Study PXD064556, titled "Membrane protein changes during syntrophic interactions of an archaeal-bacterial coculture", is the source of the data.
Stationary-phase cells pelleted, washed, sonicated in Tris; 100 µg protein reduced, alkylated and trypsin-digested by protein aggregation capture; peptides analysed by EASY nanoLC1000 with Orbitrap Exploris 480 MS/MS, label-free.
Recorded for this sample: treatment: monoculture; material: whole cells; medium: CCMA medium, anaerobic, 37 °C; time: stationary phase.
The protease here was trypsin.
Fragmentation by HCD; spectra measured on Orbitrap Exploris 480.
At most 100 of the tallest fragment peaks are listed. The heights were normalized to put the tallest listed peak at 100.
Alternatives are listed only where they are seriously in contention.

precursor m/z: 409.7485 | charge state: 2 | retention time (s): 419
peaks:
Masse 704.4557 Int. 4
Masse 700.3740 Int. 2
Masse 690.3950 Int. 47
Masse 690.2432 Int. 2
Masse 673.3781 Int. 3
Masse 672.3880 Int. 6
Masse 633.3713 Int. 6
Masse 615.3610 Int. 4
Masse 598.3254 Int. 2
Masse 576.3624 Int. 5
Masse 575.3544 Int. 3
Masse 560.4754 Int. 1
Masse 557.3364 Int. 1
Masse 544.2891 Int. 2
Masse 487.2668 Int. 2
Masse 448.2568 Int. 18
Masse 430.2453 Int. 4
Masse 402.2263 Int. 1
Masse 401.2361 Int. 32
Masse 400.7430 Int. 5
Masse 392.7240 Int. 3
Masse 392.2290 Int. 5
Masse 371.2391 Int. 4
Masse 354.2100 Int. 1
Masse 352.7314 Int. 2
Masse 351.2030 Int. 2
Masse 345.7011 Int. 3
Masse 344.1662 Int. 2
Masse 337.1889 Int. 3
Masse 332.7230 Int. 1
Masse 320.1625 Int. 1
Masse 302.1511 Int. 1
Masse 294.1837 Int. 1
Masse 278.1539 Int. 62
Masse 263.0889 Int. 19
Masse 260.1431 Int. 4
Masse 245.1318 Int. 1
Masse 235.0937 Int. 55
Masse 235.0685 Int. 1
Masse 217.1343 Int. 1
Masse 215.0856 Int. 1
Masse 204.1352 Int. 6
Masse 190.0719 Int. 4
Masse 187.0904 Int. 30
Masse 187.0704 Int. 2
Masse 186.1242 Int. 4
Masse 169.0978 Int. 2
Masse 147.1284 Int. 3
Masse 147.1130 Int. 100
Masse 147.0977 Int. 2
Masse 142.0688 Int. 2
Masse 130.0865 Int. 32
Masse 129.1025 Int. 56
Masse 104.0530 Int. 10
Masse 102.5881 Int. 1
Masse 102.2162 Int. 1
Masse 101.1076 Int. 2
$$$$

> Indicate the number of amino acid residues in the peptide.
It has 8 residues.

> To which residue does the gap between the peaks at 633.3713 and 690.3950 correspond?
The peaks are 57.0237 apart, matching glycine (G) with residue mass 57.0215.

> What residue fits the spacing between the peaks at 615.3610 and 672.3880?
The peaks are 57.0270 apart, matching glycine (G) with residue mass 57.0215.

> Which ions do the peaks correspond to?
| m/z | ion |
|---|---|
| 147.11 | y1 |
| 204.14 | y2 |
| 351.20 | y3 |
| 448.26 | y4 |
| 633.37 | y6 |
| 690.40 | y7 |
| 345.70 | y7^2 |
| 186.12 | b2 |
| 371.24 | b4 |
| 615.36 | b6 |
| 672.39 | b7 |
| 129.10 | y1-H2O |
| 130.09 | y1-NH3 |
| 430.25 | y4-H2O |
| 337.19 | y7-NH3^2 |
| 169.10 | b2-NH3 |
| 101.11 | a1 |
| 400.74 | p-H2O^2 |
| 401.24 | p-NH3^2 |
| 302.15 | int PFG |

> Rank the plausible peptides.
KGGKPFGK
Confidence in the match: 99%
Could also be: none close

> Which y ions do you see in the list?
y1, y2, y3, y4, y6 and y7.

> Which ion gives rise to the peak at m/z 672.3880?
It is b7 at m/z 672.3880: the first 7 residues (KGGKPFG), charge 1+.